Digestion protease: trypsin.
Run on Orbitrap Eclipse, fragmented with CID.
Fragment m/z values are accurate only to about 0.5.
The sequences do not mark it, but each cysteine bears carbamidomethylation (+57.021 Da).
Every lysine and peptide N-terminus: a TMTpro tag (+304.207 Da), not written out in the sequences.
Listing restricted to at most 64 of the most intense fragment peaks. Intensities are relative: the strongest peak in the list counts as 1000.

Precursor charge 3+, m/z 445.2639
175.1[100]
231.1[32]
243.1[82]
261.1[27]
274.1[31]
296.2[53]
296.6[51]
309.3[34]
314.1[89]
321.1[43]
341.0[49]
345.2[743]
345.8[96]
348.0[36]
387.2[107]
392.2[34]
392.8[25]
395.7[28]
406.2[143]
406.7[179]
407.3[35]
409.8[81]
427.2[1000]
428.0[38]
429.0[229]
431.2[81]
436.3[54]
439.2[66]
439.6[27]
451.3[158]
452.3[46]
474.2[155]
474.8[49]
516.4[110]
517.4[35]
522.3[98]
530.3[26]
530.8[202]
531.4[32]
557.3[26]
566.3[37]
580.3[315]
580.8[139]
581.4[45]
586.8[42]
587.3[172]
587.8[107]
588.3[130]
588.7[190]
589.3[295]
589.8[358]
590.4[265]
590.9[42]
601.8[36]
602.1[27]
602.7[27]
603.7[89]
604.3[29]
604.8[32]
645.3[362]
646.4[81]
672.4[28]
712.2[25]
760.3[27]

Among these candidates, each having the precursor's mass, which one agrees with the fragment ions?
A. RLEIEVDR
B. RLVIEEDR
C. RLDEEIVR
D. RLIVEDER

Option: C; peptide: RLDEEIVR.

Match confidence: confident, 99%
Fragment matches: 175.1 is y1; 274.1 is y2; 387.2 is y3; 516.4 is y4; 645.3 is y5; 760.3 is y6; 345.2 is b3 2+; 409.8 is b4 2+; 474.2 is b5 2+; 530.8 is b6 2+; 580.3 is b7 2+; 557.3 is b2-NH3; 672.4 is b3-NH3; 517.4 is y4 isotope; 646.4 is y5 isotope